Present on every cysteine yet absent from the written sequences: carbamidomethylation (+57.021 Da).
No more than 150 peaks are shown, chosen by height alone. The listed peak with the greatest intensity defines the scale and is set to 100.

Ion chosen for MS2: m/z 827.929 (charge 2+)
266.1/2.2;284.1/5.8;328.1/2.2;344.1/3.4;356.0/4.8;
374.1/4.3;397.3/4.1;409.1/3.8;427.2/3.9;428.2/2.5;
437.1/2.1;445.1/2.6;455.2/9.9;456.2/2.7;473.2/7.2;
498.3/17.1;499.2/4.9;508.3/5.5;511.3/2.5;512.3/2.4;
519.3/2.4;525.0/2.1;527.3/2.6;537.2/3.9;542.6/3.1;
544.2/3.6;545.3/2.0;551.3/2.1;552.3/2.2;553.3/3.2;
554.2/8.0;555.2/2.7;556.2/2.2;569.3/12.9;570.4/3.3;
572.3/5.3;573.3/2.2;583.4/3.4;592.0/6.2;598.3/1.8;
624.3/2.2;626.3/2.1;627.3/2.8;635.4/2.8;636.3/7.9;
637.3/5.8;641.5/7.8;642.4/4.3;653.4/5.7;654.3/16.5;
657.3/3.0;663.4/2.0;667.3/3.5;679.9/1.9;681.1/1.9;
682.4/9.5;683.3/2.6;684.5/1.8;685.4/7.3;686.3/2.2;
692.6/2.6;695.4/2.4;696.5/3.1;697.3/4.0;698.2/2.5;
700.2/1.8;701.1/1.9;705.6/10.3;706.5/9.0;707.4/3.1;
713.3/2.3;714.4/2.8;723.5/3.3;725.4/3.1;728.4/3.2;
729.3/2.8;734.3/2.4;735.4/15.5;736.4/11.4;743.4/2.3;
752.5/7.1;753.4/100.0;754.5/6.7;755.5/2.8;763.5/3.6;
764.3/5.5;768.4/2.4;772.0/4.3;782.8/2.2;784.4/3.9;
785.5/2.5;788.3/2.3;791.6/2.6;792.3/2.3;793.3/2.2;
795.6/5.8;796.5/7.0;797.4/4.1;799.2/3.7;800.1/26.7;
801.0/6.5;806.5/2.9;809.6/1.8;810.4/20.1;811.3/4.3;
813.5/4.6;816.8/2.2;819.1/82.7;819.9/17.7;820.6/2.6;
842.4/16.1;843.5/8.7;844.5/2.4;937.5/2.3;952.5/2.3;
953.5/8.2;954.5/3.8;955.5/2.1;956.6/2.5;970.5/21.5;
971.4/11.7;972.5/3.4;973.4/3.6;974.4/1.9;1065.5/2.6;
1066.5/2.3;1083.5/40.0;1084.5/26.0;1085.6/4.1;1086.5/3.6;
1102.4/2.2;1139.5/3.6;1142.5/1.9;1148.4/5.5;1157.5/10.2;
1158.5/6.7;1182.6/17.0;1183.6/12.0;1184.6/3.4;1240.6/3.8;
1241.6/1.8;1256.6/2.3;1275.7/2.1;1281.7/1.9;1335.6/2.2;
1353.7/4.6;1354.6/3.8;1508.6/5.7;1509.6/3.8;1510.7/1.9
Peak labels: 266.1 [y(2)-H2O]; 284.1 [y(2)]; 356.0 [b(3)-H2O]; 374.1 [b(3)]; 397.3 [y(3)]; 455.2 [b(4)-H2O]; 456.2 [b(4)-H2O M+1]; 473.2 [b(4)]; 498.3 [y(4)]; 499.2 [y(4) M+1]; 544.2 [a(5)]; 552.3 [y(5)-NH3]; 554.2 [b(5)-H2O]; 555.2 [b(5)-H2O M+1]; 569.3 [y(5)]; 570.4 [y(5) M+1]; 572.3 [b(5)]; 573.3 [b(5) M+1]; 657.3 [a(6)]; 667.3 [b(6)-H2O]; 682.4 [y(6)]; 683.3 [y(6) M+1]; 685.4 [b(6)]; 686.3 [b(6) M+1]; 819.1 [parent-H2O++]; 842.4 [y(7)]; 843.5 [y(7) M+1]; 952.5 [y(8)-H2O]; 953.5 [y(8)-NH3]; 954.5 [y(8)-NH3 M+1]; 970.5 [y(8)]; 971.4 [y(8) M+1]; 973.4 [b(8)]; 974.4 [b(8) M+1]; 1065.5 [y(9)-H2O]; 1083.5 [y(9)]; 1084.5 [y(9) M+1]; 1139.5 [b(10)-H2O]; 1157.5 [b(10)]; 1158.5 [b(10) M+1]; 1182.6 [y(10)]; 1183.6 [y(10) M+1]; 1240.6 [b(11)-H2O]; 1281.7 [y(11)]; 1353.7 [b(12)-H2O]
Match: EDEVVLQCIATIHK
Match confidence: confident, 99%
Chemical formula: C71H119N19O24S
Calculated mass: 1653.8396 Da
Backbone bonds with an ion: 10 of 13
Specificity: one end was not made by the enzyme

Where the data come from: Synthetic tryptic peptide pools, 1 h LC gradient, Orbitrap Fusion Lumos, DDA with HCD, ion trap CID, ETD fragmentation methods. Acquired with CID fragmentation. Fragment tolerance: 0.5 m/z. These are synthetic peptides, not a digest.